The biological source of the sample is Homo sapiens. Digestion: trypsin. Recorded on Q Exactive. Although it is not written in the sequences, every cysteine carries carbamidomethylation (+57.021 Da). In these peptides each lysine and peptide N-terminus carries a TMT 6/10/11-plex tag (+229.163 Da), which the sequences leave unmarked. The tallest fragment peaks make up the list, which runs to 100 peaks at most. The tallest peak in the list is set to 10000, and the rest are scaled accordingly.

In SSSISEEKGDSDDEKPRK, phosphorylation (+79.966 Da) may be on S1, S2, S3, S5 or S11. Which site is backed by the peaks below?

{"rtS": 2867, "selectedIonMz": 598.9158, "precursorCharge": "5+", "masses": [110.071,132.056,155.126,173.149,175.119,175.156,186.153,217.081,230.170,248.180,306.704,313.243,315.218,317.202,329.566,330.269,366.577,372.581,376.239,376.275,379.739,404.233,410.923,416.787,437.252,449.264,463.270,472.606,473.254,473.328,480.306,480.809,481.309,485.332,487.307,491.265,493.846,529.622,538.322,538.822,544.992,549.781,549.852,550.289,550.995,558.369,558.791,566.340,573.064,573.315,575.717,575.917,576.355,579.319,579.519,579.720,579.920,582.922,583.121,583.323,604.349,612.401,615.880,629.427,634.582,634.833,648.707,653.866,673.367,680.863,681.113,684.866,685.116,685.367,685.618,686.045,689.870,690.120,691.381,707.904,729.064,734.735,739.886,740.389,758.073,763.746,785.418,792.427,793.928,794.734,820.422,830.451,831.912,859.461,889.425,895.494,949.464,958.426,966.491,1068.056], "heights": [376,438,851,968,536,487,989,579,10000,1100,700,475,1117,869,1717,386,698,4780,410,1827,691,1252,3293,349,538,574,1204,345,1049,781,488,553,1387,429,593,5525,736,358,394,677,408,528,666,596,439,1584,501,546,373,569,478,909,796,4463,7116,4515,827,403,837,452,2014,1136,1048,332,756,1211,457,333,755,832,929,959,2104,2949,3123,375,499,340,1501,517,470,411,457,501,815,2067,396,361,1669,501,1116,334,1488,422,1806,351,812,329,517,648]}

It sits on S11: SSSISEEKGDS[Phospho]DDEKPRK. The ion evidence from b5 at 691.381, b6 at 820.422 and b7 at 949.464 matches a modified S11 and not a modification on S5. The site that agrees with b3 at 491.265, b4 at 604.349 and b5 at 691.381 is S11 and not S3. The ions b3 at 491.265, b4 at 604.349 and b5 at 691.381 fit S11 and not S2.

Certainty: 0.99
Fragment annotation: 217.081 int SE, 230.170 cleaved tag, 306.704 y3-NH3++, 315.218 y3++, 317.202 b1, 329.566 y4+++, 372.581 y5+++, 376.239 a2, 376.275 y1, 404.233 b2, 410.923 y6+++, 449.264 y7+++, 463.270 a3, 473.254 b3-H2O, 485.332 y4-NH3++, 487.307 int EK, 491.265 b3, 493.846 y4++, 549.852 y5-NH3++, 558.369 y5++, 576.355 a4, 579.319 precursor-H3PO4^5, 579.519 precursor-H3PO4^5 isotope, 579.720 precursor-H3PO4^5 2nd isotope, 579.920 precursor-H3PO4^5 3rd isotope, 604.349 b4, 612.401 y3-NH3, 615.880 y6++, 629.427 y3, 653.866 b8++, 673.367 b5-H2O, 691.381 b5, 707.904 y8-H3PO4++, 739.886 b10++, 740.389 b10++ isotope, 792.427 a6, 793.928 y10-H3PO4++, 820.422 b6, 831.912 b12-H3PO4++, 889.425 b13-H3PO4++, 949.464 b7